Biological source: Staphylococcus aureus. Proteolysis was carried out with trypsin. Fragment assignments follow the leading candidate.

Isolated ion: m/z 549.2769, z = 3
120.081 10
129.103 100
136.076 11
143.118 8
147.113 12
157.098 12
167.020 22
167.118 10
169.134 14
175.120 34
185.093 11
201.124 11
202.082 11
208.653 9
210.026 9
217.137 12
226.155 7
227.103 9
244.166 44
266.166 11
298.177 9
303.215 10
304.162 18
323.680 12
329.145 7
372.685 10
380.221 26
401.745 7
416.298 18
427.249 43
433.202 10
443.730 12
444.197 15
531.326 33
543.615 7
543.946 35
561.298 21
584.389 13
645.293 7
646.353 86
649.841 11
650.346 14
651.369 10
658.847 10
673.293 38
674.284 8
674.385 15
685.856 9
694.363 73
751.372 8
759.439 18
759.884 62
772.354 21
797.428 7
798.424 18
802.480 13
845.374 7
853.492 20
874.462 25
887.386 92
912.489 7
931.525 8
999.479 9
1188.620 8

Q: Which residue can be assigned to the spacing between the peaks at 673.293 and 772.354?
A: The separation is 99.061, consistent with valine (V) at residue mass 99.068.

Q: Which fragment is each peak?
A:
| m/z | ion |
|---|---|
| 175.12 | y1 |
| 303.22 | y2 |
| 416.30 | y3 |
| 208.65 | y3++ |
| 531.33 | y4 |
| 266.17 | y4++ |
| 646.35 | y5 |
| 323.68 | y5++ |
| 759.44 | y6 |
| 380.22 | y6++ |
| 874.46 | y7 |
| 202.08 | b2 |
| 673.29 | b6 |
| 772.35 | b7 |
| 887.39 | b8 |
| 444.20 | b8++ |
| 649.84 | y11-NH3++ |
| 645.29 | a6 |
| 650.35 | y11-NH3++ 13C |

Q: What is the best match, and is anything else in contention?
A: SNERGEVDIDDLKR (99%)

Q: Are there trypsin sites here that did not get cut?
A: Yes; the enzyme missed 2, after R4 and K13.

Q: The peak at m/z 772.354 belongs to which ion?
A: The signal at m/z 772.354 corresponds to b7, namely the first 7 residues (SNERGEV), charge 1+.

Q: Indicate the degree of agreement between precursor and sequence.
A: The deviation from the calculated m/z of 549.2762 is +1.3 ppm.